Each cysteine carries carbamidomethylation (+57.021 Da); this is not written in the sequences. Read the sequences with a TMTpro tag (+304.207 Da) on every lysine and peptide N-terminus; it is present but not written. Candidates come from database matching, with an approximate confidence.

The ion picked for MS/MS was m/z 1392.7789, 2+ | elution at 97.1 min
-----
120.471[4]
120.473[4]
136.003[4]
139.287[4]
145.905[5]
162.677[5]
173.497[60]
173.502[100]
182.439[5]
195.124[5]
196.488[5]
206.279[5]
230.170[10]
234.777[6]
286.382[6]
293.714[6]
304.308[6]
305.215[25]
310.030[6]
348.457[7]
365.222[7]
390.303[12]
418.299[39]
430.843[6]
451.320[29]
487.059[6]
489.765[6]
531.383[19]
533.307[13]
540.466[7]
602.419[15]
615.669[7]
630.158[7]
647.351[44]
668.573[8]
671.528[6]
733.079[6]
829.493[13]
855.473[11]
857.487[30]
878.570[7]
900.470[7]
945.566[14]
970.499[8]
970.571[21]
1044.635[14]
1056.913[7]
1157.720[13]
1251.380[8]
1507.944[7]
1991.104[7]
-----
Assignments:
451.320: y(1) +K
855.473: y(4) +MCL
970.499: y(5) +D
418.299: b(1) +I
531.383: b(2) +L
602.419: b(3) +A
945.566: b(7)
1044.635: b(8) +V
1157.720: b(9) +I
390.303: a(1)
305.215: whole tag
Ranking: {"ILATGANVILTTGGIDDMCLK": 0.90}
Elemental formula: C109[13C]14H212N26[15N]4O37S2; Bond coverage: 9 of 20; Measured neutral mass: 2783.543 Da

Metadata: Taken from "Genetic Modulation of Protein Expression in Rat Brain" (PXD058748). Source species: Rattus norvegicus. Conditions of this sample: material: whole brain. The digesting enzyme was trypsin. These are HCD spectra acquired on Orbitrap Fusion.